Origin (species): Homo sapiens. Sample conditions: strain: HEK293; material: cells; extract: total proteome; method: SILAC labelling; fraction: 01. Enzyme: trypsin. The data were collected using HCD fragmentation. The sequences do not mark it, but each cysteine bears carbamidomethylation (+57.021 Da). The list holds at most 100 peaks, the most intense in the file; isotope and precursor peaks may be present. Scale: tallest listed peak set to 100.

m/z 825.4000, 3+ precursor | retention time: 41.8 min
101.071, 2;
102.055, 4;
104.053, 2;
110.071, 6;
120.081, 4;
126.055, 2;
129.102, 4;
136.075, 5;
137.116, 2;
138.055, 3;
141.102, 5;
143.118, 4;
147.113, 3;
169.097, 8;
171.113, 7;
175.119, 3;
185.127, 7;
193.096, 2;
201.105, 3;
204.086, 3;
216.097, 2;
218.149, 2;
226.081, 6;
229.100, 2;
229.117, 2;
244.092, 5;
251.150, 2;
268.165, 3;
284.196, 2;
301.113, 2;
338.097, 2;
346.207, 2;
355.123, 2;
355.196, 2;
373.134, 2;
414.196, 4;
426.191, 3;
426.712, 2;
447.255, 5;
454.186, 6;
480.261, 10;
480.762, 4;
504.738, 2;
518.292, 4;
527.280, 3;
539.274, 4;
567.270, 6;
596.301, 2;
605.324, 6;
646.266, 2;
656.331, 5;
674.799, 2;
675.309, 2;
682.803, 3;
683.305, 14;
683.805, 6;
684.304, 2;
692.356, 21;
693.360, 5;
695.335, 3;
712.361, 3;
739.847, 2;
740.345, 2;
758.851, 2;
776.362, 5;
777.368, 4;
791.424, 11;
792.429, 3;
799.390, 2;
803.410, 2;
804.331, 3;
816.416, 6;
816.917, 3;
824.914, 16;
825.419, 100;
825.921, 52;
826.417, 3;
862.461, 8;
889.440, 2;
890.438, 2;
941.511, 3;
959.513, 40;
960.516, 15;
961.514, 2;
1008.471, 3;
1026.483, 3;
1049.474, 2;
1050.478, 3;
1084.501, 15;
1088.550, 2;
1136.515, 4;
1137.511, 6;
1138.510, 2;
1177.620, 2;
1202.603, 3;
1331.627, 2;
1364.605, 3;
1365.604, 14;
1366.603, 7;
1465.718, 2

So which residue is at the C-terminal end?
K, lysine.

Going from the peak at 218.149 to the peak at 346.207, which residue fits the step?
The residue matching the gap of 128.058 is glutamine (Q), residue mass 128.059.

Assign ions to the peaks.
y1 (147.113), y2 (218.149), y3 (346.207), y4 (447.255), y5 (518.292), y6 (605.324), y7 (692.356), y8 (791.424), y9 (862.461), y10 (959.513), y10 2+ (480.261), y11 (1088.550), y12 (1202.603), b2 (171.113), b4 (414.196), b5 (527.280), b7 (712.361), b8 (799.390), y1-H2O (129.102), y10-H2O (941.511), b7-NH3 (695.335), b11-H2O (1026.483), a2 (143.118), int PAV (268.165), int GEN (301.113), int ENE-H2O (355.123), int PAVS (355.196), int ENE (373.134), immonium Q (101.071), immonium E (102.055), y10 2+ isotope (480.762), y7 isotope (693.360), y8 isotope (792.429), y10 isotope (960.516), y10 2nd isotope (961.514)

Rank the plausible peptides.
1. IGENLNASASSVENEPAVSSATQAK 99%

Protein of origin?
Little elongation complex subunit 2 (ICE2, Q659A1), residues 51 to 75.

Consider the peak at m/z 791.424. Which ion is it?
m/z 791.424 is labelled y8, which refers to the last 8 residues (VSSATQAK), charge 1+.

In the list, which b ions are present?
b2, b4, b5, b7 and b8.